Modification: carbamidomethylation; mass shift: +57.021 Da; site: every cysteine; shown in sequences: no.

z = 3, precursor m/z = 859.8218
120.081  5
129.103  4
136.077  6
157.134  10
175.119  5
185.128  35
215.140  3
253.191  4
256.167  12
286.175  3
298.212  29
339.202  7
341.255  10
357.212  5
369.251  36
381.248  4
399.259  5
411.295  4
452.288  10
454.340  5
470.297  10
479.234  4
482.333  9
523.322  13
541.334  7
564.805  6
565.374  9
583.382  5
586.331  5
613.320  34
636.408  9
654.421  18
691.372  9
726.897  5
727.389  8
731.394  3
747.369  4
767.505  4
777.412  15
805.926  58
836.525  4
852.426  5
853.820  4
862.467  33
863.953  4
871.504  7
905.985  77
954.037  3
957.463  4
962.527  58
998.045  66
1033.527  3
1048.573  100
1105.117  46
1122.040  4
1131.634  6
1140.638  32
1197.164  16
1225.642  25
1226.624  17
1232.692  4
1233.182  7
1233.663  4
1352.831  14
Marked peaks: 1048.573 -> y(22)++, 905.985 -> y(19)++, 998.045 -> y(21)++, 805.926 -> y(17)++, 962.527 -> y(20)++, 1105.117 -> y(23)++, 369.251 -> b(4), 185.128 -> b(2), 613.320 -> y(13)++, 862.467 -> y(18)++, 1140.638 -> y(24)++, 298.212 -> b(3), 1225.642 -> y(13), 654.421 -> b(7), 1197.164 -> y(25)++, 777.412 -> y(16)++, 1352.831 -> b(14), 256.167 -> internal ALA, 157.134 -> a(2), 341.255 -> a(4), 636.408 -> b(7)-H2O, 482.333 -> b(5), 691.372 -> y(14)++, 565.374 -> b(6)-H2O, 1131.634 -> y(24)-H2O++, 583.382 -> b(6), 454.340 -> a(5), 357.212 -> internal ALTA, 399.259 -> internal LALT, 726.897 -> y(15)++, 175.119 -> y(1), 1232.692 -> y(26)++, 853.820 -> prec-H2O+++, 767.505 -> b(8), 836.525 -> b(9)-H2O, 215.140 -> internal LT, 286.175 -> internal ALT
Assignment: IALALTAISLGTARPPPSMSAAGLAAR
Match confidence: 99%
Precursor mass error: -1.4 ppm
Matched intensity: 84%
Backbone bonds with an ion: 15 of 26
From protein: Serine/arginine repetitive matrix protein 2 (SRRM2, Q9UQ35)
Observed mass: 2576.444 Da

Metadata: Sample species: Homo sapiens. Conditions of this sample: material: cell lysate affinity pull-down. Proteolysis was carried out with trypsin. Setup: Q Exactive Plus, HCD.